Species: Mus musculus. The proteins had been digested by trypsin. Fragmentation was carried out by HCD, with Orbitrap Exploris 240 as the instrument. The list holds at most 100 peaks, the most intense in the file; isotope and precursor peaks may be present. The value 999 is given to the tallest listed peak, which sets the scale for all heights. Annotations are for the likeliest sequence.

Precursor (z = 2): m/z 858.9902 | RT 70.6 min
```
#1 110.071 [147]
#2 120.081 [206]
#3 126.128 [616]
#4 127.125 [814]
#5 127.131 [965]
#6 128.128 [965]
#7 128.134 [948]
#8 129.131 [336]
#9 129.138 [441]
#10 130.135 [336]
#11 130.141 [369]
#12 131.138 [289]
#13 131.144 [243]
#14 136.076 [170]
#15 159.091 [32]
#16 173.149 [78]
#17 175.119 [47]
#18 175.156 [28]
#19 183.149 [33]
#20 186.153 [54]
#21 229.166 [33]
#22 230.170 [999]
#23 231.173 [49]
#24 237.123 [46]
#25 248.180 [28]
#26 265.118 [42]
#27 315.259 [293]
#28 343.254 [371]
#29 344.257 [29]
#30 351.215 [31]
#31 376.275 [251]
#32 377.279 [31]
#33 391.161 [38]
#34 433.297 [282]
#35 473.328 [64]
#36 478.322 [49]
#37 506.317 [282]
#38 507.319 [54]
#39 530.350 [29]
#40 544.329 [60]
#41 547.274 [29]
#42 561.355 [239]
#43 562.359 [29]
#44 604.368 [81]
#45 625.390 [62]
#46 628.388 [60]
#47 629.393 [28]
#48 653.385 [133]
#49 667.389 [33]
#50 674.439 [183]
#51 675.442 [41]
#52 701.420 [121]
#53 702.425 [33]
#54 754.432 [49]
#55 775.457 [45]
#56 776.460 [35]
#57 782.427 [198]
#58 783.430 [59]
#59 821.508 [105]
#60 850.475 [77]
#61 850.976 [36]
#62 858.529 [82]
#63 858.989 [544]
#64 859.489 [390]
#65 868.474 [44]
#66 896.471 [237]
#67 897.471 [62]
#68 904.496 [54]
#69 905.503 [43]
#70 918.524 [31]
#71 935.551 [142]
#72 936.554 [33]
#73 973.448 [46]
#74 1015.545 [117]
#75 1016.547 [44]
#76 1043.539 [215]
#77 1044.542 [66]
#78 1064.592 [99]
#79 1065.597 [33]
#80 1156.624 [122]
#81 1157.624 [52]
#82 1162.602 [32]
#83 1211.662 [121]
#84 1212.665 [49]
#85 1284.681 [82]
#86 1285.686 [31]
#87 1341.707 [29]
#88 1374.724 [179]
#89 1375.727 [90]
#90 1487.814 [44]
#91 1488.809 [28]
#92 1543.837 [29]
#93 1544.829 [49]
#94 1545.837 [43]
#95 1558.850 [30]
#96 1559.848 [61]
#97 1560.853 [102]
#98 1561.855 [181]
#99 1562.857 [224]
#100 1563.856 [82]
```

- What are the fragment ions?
  whole tag: 230.170
tag reporter: 127.131
tag reporter: 128.128
tag reporter: 128.134
tag reporter: 127.125
tag reporter: 126.128
prec²⁺: 858.989
tag reporter: 129.138
prec²⁺+i: 859.489
b_1: 343.254
tag reporter: 130.141
tag reporter: 130.135
tag reporter: 129.131
a_1: 315.259
tag reporter: 131.138
b_2: 506.317
y_2: 433.297
y_1: 376.275
tag reporter: 131.144
y_3: 561.355
b_5: 896.471
b_6: 1043.539
Imm-F: 120.081
b_4: 782.427
y_4: 674.439
y_9: 1374.724
Imm-Y: 136.076
y_6: 935.551
b_3: 653.385
b_7: 1156.624
y_8: 1211.662
a_6: 1015.545
y_5: 821.508
y_7: 1064.592
y_9+i: 1375.727
b_8: 1284.681
prec-NH3²⁺: 850.475
b_6+i: 1044.542
b_5+i: 897.471
a_3: 625.390
y_3-NH3: 544.329
b_4+i: 783.430
b_2+i: 507.319
b_7+i: 1157.624
y_8+i: 1212.665
a_2: 478.322
whole tag+i: 231.173
a_4: 754.432
a_5: 868.474
a_6+i: 1016.547
y_4+i: 675.442
int FEN: 391.161
prec-NH3²⁺+i: 850.976
y_7+i: 1065.597
y_6+i: 936.554
b_8+i: 1285.686
y_6-NH3: 918.524
y_1+i: 377.279
b_9: 1341.707
b_1+i: 344.257
y_3+i: 562.359

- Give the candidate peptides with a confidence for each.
  [+229.1629]-IYFENFLQGK[+229.1629]
How sure: very high

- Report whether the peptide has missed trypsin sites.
  It has none.

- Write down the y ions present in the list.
  y1, y2, y3, y4, y5, y6, y7, y8 and y9.

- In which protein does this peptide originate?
  Sulfotransferase 2A8 (Sult2a8, Q8BGL3), residues 148 to 157.

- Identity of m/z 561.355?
  mz=561.355; ion=y_3; description=the last 3 residues (QGK), charge 1+